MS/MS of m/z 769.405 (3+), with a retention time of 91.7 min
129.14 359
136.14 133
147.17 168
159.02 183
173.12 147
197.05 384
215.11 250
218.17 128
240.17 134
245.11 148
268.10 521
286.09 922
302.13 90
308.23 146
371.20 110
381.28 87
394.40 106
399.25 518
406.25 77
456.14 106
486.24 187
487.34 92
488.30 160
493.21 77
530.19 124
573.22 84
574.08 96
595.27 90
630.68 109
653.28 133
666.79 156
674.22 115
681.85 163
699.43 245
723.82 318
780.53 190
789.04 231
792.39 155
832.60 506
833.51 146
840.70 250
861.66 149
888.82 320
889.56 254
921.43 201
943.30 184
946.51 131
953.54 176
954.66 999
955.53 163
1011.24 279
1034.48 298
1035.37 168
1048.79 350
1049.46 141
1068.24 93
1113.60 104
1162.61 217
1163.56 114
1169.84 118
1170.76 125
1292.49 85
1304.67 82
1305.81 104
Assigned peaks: 954.66 -> y18^2+, 286.09 -> b3, 268.10 -> b3-18, 399.25 -> b4, 832.60 -> y16^2+, 197.05 -> b2-18, 129.14 -> y1-18, 888.82 -> y17^2+, 1034.48 -> y10, 1011.24 -> y19^2+, 215.11 -> b2, 789.04 -> y15^2+, 1162.61 -> y11, 921.43 -> y9, 1035.37 -> y10 isotope, 147.17 -> y1, 681.85 -> y13^2+, 792.39 -> y8, 218.17 -> y2, 530.19 -> b5, 1163.56 -> y11 isotope, 371.20 -> a4, 381.28 -> b4-18, 493.21 -> y5, 406.25 -> y4
Leading candidate: [+42.0106]-ATAIMLSVDSIKLENGQSTSAK (confidence 99%)
PTMs: acetylation on the N-terminus
Chemical formula: C97H168N26O36S
Explained intensity: 56%
Protein: Poly(U)-binding-splicing factor PUF60 isoform X1 (puf60.L, A0A8J0VKP7)
Stretches of unproven order: A1-T2, V8-D9, S10-I11, N15-Q17, T19-S20

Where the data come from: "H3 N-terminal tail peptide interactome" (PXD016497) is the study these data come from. The sample comes from Xenopus laevis. Experimental condition: material: egg extract; extract: biotinylated H3.3 N-terminal tail peptide pull-down, streptavidin beads. Enzymatic digestion was performed using trypsin. Tandem mass spectra were obtained on Orbitrap Fusion by means of HCD fragmentation. Fragment tolerance: 0.5 m/z.